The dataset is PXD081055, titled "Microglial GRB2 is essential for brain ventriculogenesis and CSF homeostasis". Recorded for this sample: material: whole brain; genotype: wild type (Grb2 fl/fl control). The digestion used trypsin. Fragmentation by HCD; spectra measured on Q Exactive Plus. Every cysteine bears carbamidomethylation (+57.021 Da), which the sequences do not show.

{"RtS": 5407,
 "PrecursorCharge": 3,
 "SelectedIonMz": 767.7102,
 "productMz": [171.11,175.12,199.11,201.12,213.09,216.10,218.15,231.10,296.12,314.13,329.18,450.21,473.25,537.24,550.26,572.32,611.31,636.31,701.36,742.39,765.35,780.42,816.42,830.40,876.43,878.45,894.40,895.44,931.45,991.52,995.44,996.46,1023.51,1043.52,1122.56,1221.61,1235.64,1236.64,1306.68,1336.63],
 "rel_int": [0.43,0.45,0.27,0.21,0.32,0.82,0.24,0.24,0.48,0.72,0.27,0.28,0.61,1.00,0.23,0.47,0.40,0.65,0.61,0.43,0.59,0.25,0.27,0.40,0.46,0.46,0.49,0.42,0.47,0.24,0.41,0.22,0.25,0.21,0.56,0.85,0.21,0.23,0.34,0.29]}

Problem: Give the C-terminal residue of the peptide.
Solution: Arginine, i.e. R.

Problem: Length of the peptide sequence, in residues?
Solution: Residues: 20.

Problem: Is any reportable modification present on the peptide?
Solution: Yes (oxidation on M19).

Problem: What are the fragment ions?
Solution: 537.24: y4 | 216.10: b2 | 636.31: y5 | 473.25: y4-CH4SO | 701.36: y6-CH4SO | 765.35: y6 | 1122.56: b10 | 894.40: y7 | 572.32: y5-CH4SO | 931.45: y8-CH4SO | 175.12: y1 | 742.39: b6 | 995.44: y8 | 830.40: y7-CH4SO | 1306.68: b12 | 213.09: internal PD | 450.21: y3 | 329.18: b3 | 231.10: internal TE | 1236.64: b11 13C | 1235.64: b11 | 1043.52: y18(2+)

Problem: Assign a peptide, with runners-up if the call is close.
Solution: TNLYIHPAPDLATEEVSQM(+15.99)R
Confidence: almost certain, 99%